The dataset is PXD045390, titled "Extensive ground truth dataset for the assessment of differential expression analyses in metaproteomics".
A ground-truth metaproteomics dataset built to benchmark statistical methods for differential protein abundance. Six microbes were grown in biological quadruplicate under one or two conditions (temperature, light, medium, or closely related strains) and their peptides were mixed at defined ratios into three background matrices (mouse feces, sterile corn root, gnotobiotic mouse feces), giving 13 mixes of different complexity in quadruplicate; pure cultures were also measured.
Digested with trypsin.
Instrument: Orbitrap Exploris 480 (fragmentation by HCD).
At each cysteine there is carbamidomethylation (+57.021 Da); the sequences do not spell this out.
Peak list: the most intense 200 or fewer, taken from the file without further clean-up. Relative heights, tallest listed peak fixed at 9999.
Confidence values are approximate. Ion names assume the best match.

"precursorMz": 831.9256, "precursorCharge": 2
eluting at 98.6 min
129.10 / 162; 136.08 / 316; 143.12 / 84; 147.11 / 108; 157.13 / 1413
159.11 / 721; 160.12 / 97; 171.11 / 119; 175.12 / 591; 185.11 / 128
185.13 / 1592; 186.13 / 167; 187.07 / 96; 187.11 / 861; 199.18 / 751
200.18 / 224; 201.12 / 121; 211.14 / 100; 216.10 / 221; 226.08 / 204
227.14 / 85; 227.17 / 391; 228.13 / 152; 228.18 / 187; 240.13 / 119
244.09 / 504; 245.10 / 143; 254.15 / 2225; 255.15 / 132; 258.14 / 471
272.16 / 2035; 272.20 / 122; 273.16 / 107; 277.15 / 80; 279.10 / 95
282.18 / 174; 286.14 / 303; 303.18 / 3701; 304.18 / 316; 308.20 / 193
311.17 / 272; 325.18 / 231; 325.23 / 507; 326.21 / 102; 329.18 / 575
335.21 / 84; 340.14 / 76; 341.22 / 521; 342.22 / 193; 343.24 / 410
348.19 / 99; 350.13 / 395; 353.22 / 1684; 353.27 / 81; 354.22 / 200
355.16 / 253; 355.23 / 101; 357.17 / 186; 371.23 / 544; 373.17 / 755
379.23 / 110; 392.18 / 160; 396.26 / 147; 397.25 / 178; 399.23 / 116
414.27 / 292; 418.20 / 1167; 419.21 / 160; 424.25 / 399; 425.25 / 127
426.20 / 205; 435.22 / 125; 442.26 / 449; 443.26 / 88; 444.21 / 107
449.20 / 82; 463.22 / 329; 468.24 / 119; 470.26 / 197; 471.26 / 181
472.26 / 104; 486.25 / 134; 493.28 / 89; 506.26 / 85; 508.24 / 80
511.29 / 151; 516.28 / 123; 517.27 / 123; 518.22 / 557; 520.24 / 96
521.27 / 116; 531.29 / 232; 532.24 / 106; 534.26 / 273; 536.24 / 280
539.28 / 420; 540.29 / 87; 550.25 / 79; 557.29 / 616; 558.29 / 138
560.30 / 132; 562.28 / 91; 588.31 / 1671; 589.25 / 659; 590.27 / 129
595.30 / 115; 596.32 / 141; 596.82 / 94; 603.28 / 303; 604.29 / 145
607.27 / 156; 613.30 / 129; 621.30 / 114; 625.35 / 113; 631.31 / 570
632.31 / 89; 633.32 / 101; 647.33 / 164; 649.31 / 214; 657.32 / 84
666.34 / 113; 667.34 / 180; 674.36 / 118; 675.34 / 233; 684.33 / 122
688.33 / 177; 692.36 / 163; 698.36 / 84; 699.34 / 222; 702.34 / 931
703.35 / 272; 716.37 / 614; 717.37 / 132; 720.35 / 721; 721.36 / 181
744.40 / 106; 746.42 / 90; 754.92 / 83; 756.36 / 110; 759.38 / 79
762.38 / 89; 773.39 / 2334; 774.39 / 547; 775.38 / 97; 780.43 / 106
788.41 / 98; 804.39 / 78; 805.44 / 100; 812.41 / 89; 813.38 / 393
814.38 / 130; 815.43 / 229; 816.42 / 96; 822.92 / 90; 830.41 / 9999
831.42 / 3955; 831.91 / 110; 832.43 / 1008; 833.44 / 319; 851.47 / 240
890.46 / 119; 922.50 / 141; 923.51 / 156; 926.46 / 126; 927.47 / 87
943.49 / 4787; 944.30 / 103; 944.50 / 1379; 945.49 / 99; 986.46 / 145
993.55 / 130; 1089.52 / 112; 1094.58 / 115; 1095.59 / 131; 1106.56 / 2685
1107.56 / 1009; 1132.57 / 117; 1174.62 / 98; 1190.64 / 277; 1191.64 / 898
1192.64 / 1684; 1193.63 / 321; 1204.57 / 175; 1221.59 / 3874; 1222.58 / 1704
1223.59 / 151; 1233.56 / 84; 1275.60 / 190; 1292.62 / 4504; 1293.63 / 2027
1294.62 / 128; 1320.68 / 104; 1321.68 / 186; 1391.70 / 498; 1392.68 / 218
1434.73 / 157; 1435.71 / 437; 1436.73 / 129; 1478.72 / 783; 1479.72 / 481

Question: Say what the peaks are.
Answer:
175.12 y1+ +R
303.18 y2+ +Q
418.20 y3+ +D
531.29 y4+ +I
588.31 y5+ +G
716.37 y6+ +Q
773.39 y7+ +G
943.49 y9+ +LG
1106.56 y10+ +Y
1221.59 y11+ +D
1292.62 y12+ +A
1391.70 y13+ +V
1478.72 y14+ +S
185.13 b2+ +AL
272.16 b3+ +S
371.23 b4+ +V
442.26 b5+ +A
557.29 b6+ +D
720.35 b7+ +Y
890.46 b9+ +LG
698.36 y6-H2O+
699.34 y6-NH3+
756.36 y7-NH3+
813.38 y8-NH3+
926.46 y9-NH3+
1089.52 y10-NH3+
1204.57 y11-NH3+
1275.60 y12-NH3+
254.15 b3-H2O+
353.22 b4-H2O+
424.25 b5-H2O+
539.28 b6-H2O+
702.34 b7-H2O+
815.43 b8-H2O+
157.13 a2+
343.24 a4+
414.27 a5+
692.36 a7+
822.92 precursor-H2O++
143.12 internal VA-CO
159.11 internal SV-CO
171.11 internal VA
187.07 internal AD
187.11 internal SV
201.12 internal LS
216.10 internal DQ-CO
228.13 internal LGG
240.13 internal SVA-H2O
244.09 internal DQ
258.14 internal SVA
277.15 internal YL
279.10 internal DY
350.13 internal ADY
357.17 internal IDQ
373.17 internal SVAD
392.18 internal DYL
449.20 internal VADY
463.22 internal ADYL
136.08 imm. Y
160.12 internal SV-CO iso1
186.13 b2+ iso1
245.10 internal DQ iso1
255.15 b3-H2O+ iso1
273.16 b3+ iso1
304.18 y2+ iso1
354.22 b4-H2O+ iso1
419.21 y3+ iso1
443.26 b5+ iso1
540.29 b6-H2O+ iso1
558.29 b6+ iso1
703.35 b7-H2O+ iso1
717.37 y6+ iso1
774.39 y7+ iso1
814.38 y8-NH3+ iso1
927.47 y9-NH3+ iso1
944.50 y9+ iso1
1107.56 y10+ iso1
1222.58 y11+ iso1
1293.63 y12+ iso1
1294.62 y12+ iso2
1479.72 y14+ iso1

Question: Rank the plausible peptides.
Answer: ALSVADYLGGQGIDQR (high)

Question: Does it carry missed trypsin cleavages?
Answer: Zero.

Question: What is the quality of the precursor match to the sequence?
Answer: The theoretical m/z is 831.9259, which gives an error of -0.4 ppm.

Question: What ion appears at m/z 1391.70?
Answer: m/z 1391.70 is due to y13+, that is, the last 13 residues (VADYLGGQGIDQR), charge 1+.